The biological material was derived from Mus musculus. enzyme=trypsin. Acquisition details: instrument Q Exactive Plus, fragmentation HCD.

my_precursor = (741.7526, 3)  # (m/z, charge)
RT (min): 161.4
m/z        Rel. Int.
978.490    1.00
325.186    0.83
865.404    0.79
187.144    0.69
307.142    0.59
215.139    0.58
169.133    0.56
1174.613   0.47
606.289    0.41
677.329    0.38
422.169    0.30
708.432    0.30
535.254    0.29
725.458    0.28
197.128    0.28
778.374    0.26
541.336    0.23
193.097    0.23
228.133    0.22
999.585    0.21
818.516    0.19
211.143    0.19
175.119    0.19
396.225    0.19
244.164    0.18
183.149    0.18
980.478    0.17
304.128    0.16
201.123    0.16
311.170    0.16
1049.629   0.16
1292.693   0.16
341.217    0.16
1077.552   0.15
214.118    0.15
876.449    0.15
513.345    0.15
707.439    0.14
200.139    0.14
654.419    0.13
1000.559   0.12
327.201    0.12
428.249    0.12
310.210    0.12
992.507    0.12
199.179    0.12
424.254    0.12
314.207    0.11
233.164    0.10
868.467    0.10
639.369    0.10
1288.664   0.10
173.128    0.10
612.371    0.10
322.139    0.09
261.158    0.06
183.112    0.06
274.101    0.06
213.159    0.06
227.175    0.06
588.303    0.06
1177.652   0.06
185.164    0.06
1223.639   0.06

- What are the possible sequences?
    TLVNLLAPLNPVLSTAALDC[+57.0215]K (almost certain)

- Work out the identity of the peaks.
  int. LS-CO 173.13
int. LS-H2O 183.11
int. PL-CO 183.15
int. LV-CO 185.16
a_2 187.14
b_2-H2O 197.13
int. LL-CO 199.18
int. NL-CO 200.14
int. LS 201.12
int. PL 211.14
int. LV 213.16
int. VN 214.12
b_2 215.14
int. LL 227.18
int. NL 228.13
y_2 307.14
int. PVL 310.21
int. NPV 311.17
b_3 314.21
int. PLN 325.19
int. LVN 327.20
int. NLL 341.22
int. APLN 396.23
y_3 422.17
int. LNPV 424.25
b_4 428.25
y_4 535.25
b_5 541.34
y_5 606.29
b_6 654.42
y_6 677.33
b_7-H2O 707.44
b_7-NH3 708.43
b_7 725.46
y_7 778.37
y_8 865.40
y_9 978.49
b_10 1049.63
y_10 1077.55
y_11 1174.61
y_12 1288.66

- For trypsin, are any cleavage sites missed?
  None.

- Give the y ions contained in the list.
  y2, y3, y4, y5, y6, y7, y8, y9, y10, y11 and y12.

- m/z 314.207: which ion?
  The signal at m/z 314.207 is annotated b_3: the first 3 residues (TLV), charge 1+.